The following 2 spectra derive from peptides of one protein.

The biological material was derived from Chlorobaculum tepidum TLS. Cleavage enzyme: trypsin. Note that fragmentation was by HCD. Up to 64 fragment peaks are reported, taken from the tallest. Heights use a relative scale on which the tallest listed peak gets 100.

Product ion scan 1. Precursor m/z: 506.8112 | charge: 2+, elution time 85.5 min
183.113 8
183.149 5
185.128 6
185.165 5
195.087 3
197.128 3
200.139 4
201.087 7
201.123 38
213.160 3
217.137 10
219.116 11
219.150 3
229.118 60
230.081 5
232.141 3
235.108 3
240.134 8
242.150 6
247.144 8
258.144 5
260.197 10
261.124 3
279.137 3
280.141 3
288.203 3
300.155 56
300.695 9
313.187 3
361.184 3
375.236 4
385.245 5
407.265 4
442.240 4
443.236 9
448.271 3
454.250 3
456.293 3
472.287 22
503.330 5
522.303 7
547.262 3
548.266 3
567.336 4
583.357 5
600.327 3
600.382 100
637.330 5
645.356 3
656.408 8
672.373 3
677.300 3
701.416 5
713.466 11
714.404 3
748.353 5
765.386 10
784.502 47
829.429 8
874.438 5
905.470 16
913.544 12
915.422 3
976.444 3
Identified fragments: 503.330 -> y4, 600.382 -> y5 +P, 300.695 -> y5++, 713.466 -> y6 +L, 784.502 -> y7 +A, 913.544 -> y8 +E, 229.118 -> b2 +VE, 300.155 -> b3 +A, 583.357 -> y5-NH3, 448.271 -> y8-H2O++, 201.123 -> a2, 185.128 -> AL internal, 201.087 -> EA internal
Assignment: VEALPSIRK
Match probability: 0.99

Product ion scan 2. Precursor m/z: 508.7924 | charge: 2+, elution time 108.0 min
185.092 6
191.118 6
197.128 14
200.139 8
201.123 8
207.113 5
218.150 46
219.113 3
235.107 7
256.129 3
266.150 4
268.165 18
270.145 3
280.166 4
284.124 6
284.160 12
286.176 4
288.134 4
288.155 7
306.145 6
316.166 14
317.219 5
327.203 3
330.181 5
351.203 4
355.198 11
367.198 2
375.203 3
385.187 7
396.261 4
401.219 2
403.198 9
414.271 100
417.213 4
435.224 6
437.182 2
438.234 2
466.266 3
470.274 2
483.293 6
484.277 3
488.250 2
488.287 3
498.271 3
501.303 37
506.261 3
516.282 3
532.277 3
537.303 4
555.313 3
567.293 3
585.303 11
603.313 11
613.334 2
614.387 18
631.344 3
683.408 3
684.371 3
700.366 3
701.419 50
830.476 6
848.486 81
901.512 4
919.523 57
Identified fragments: 218.150 -> y2 +AK, 317.219 -> y3 +V, 414.271 -> y4 +P, 501.303 -> y5 +S, 614.387 -> y6 +L, 701.419 -> y7 +S, 848.486 -> y8 +F, 919.523 -> y9 +A, 316.166 -> b3 +PAF, 403.198 -> b4 +S, 516.282 -> b5 +L, 603.313 -> b6 +S, 700.366 -> b7 +P, 200.139 -> y2-H2O, 201.123 -> y2-NH3, 396.261 -> y4-H2O, 483.293 -> y5-H2O, 484.277 -> y5-NH3, 683.408 -> y7-H2O, 830.476 -> y8-H2O, 901.512 -> y9-H2O, 385.187 -> b4-H2O, 498.271 -> b5-H2O, 585.303 -> b6-H2O, 375.203 -> a4, 488.287 -> a5, 185.092 -> SP internal, 191.118 -> AF-CO internal, 197.128 -> PV internal, 207.113 -> FS-CO internal, 219.113 -> AF internal, 235.107 -> FS internal, 266.150 -> SPV-H2O internal, 268.165 -> PVA internal, 270.145 -> SLS-H2O internal, 284.160 -> SPV internal, 288.134 -> AFS-H2O internal, 288.155 -> SLS internal, 306.145 -> AFS internal, 355.198 -> SPVA internal, 435.224 -> FSLS internal
Assignment: PAFSLSPVAK
Match probability: 0.99

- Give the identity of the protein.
  Phosphoglycerate kinase (pgk, Q8KAE1).

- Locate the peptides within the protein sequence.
  VEALPSIRK (39-47), PAFSLSPVAK (70-79).

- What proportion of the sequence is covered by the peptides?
  19/397 residues (5%).